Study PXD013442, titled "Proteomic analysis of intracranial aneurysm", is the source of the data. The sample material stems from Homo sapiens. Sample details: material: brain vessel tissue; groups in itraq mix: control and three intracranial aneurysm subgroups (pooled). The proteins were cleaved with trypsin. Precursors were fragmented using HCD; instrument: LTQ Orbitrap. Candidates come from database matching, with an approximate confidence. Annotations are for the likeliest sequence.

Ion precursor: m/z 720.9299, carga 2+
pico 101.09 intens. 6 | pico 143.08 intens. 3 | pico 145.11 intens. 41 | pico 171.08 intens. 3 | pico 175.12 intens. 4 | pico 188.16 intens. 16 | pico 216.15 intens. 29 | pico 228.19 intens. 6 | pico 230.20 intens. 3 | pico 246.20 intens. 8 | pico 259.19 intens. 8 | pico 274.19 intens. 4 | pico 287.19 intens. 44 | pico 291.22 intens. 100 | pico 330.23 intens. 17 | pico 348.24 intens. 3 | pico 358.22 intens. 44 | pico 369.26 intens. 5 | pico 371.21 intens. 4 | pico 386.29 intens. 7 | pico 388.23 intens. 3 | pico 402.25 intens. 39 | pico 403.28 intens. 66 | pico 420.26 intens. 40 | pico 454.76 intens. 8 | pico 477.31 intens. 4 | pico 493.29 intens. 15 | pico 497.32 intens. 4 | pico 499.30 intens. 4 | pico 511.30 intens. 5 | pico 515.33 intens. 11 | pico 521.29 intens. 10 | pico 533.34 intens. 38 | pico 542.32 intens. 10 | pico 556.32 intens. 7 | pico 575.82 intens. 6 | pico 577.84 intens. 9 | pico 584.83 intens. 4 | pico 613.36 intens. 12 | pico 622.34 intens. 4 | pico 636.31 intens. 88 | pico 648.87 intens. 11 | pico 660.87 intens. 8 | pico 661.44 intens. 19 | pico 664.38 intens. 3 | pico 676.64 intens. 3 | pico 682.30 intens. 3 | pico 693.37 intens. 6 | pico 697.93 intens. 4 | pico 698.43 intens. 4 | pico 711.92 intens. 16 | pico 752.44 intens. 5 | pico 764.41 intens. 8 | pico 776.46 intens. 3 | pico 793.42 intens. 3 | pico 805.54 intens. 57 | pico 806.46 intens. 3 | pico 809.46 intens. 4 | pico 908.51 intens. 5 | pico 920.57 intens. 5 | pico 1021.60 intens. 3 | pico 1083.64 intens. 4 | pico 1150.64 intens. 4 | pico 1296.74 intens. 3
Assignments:
| m/z | ion |
|---|---|
| 143.08 | int. AA |
| 188.16 | a1 |
| 216.15 | b1 |
| 259.19 | a2 |
| 274.19 | y1-NH3 |
| 287.19 | b2 |
| 291.22 | y1 |
| 330.23 | a3 |
| 358.22 | b3 |
| 386.29 | int. K(itraq4)L |
| 388.23 | int. DK(itraq4) |
| 402.25 | y2-H2O |
| 403.28 | y4++ |
| 420.26 | y2 |
| 454.76 | b6++ |
| 493.29 | a4 |
| 511.30 | b7++ |
| 515.33 | y3-H2O |
| 521.29 | b4 |
| 533.34 | y3 |
| 542.32 | y6++ |
| 575.82 | b8++ |
| 577.84 | y7++ |
| 613.36 | y8++ |
| 622.34 | int. AYDK(itraq4) |
| 636.31 | b5 |
| 664.38 | int. YDK(itraq4)L |
| 711.92 | parent-H2O++ |
| 805.54 | y4 |
| 908.51 | b6 |
| 920.57 | y5 |
| 1021.60 | b7 |
| 1083.64 | y6 |
| 1150.64 | b8 |
Ranked matches:
* (itraq4)-AAAYDK(itraq4)LEK(itraq4) [0.90]
PTMs: an iTRAQ 4-plex tag on the N-terminus, an iTRAQ 4-plex tag on K6 and an iTRAQ 4-plex tag on K9 | Error: +7.1 ppm | Intensity explained: 79% | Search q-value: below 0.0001 | Source protein: Myosin-11 (MYH11, P35749) | Observed mass: 1439.845 Da | Order not shown by the fragments: none